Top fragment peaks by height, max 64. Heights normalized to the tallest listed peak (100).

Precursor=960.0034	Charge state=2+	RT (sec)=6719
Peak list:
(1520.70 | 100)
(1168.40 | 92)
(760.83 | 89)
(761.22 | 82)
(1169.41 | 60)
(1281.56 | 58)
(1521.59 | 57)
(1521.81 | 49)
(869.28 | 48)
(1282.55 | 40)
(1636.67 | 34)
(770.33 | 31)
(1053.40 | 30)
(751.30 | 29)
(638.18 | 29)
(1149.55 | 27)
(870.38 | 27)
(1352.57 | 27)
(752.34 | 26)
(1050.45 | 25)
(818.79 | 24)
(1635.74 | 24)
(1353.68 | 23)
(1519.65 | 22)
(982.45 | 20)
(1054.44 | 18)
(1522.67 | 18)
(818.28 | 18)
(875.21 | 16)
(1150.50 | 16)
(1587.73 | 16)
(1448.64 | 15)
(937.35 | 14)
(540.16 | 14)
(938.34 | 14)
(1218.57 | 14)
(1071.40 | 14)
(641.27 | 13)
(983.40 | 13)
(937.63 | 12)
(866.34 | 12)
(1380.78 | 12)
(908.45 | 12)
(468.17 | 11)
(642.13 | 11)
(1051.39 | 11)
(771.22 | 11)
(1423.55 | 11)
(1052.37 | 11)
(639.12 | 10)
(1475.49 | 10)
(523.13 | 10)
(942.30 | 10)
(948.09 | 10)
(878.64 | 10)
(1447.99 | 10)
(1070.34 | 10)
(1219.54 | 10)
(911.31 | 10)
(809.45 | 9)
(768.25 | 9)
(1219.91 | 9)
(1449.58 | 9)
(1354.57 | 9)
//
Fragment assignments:
540.16	y4
641.27	y5 +T
770.33	y6 +E
869.28	y7 +V
982.45	y8 +I
1053.40	y9 +A
1168.40	y10 +D
1281.56	y11 +I
1352.57	y12 +A
1423.55	y13 +A
1520.70	y14 +P
760.83	y14++
1635.74	y15 +D
818.28	y15++
638.18	b7
751.30	b8 +I
866.34	b9 +D
937.35	b10 +A
1050.45	b11 +I
1149.55	b12 +V
523.13	y4-NH3
468.17	a5
639.12	b7 isotope
771.22	y6 isotope
870.38	y7 isotope
983.40	y8 isotope
1051.39	b11 isotope
1054.44	y9 isotope
1150.50	b12 isotope
1169.41	y10 isotope
1282.55	y11 isotope
1353.68	y12 isotope
1521.59	y14 isotope
Match: GLIDPAAIDAIVETYETK
How sure: secure
Formula: C86H139N19O30
Calculated monoisotopic mass: 1917.9935 Da
Explained intensity: 66%
Observed mass: 1917.992 Da
Residues the ladder does not order: G1-I3, Y15-K18

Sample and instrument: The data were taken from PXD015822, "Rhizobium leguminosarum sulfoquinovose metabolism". Sample species: Rhizobium cf. leguminosarum. Experimental condition: material: whole cell lysate; treatment: sulfoquinovose. The peptides result from digestion with trypsin. The spectra come from LTQ Orbitrap Elite, and fragmentation was by CID. Fragment m/z values are accurate only to about 0.5.